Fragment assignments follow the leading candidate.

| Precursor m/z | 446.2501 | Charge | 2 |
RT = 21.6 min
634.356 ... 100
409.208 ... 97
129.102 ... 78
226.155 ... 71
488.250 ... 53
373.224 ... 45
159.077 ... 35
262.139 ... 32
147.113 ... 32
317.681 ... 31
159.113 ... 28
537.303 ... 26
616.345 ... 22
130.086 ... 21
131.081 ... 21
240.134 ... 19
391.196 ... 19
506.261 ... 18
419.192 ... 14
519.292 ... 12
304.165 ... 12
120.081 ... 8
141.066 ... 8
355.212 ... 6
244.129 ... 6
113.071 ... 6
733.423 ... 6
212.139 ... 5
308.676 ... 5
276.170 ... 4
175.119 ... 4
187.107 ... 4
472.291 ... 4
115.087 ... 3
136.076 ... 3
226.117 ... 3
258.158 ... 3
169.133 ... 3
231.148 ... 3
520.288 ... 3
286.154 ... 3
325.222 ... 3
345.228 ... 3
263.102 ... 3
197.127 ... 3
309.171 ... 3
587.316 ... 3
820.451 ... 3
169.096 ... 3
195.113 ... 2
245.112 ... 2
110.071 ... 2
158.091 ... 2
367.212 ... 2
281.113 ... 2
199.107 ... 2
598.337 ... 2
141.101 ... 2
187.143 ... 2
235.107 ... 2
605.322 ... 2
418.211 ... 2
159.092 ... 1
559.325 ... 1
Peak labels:
mz,ion
147.113,y1 +K
262.139,y2 +D
409.208,y3 +F
537.303,y4 +K
634.356,y5 +P
317.681,y5++
733.423,y6 +V
367.212,y6++
820.451,y7 +S
159.077,b2 +AS
129.102,y1-H2O
130.086,y1-NH3
244.129,y2-H2O
245.112,y2-NH3
391.196,y3-H2O
519.292,y4-H2O
616.345,y5-H2O
308.676,y5-H2O++
309.171,y5-NH3++
141.066,b2-H2O
240.134,b3-H2O
131.081,a2
159.113,int SV-CO
169.096,int SV-H2O
169.133,int VP-CO
187.107,int SV
197.127,int VP
226.155,int PK
235.107,int FD-CO
263.102,int FD
276.170,int KF
325.222,int VPK
373.224,int PKF
472.291,int VPKF
488.250,int PKFD
120.081,F immonium
Assignment: ASVPKFDK
Posterior probability: 99%
Next best: -
Modifications: none; Elemental formula: C41H66N10O12; Mass error: -0.6 ppm; Matched intensity: 88%

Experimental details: Sample details: run type: standard. Fragmentation by HCD. Sample: chemically synthesised peptides.